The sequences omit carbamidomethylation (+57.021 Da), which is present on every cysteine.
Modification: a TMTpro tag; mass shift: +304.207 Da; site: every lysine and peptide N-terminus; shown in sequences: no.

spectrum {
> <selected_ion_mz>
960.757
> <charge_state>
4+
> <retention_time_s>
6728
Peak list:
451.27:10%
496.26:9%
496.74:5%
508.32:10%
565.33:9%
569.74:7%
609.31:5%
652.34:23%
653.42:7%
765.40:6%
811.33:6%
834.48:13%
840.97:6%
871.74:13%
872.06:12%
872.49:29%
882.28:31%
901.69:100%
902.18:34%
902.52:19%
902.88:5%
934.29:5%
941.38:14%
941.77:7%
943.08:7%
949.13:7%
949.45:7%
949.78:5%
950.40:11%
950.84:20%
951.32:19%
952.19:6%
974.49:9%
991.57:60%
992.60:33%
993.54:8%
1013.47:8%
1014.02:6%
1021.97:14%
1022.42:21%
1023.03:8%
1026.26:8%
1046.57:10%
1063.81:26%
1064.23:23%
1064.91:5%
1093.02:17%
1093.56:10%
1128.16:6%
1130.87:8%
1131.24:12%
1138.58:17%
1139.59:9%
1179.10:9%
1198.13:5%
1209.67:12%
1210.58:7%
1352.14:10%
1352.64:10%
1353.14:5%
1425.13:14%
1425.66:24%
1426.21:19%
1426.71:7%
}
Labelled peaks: y1 +K = 451.27, y2 +N = 565.33, y3 +S = 652.34, y4 +L = 765.40, y6 +PE = 991.57, y6²⁺ = 496.26, y7 +F = 1138.58, y7²⁺ = 569.74, y8 +A = 1209.67, b11²⁺ = 840.97, b14²⁺ +QSF = 1022.42, b20²⁺ = 1352.14, b20³⁺ = 901.69, b21²⁺ +F = 1425.66, b21³⁺ = 950.84, b24³⁺ +PEL = 1063.81, y6-NH3 = 974.49, y3 13C = 653.42, y6 13C = 992.60, y7 13C = 1139.59, y8 13C = 1210.58
Likeliest peptide: FNVLHWHIVDDQSFPYQSIAFPELSNK
Match probability: 0.90
PTMs: only the fixed ones | Calculated monoisotopic mass: 3838.9968 Da | Intensity explained: 47% | Cleavages seen: 9 of 26 | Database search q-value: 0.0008

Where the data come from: Sample species: Macaca mulatta. Recorded for this sample: run type: fraction series; material: seminal fluid; mixed conditions: pre-THC, moderate THC, heavy THC and post-discontinuation samples plus pooled reference. The sample was digested using trypsin. For these measurements the instrument was Orbitrap Fusion. The fragment scans are low resolution (about ±0.5 m/z).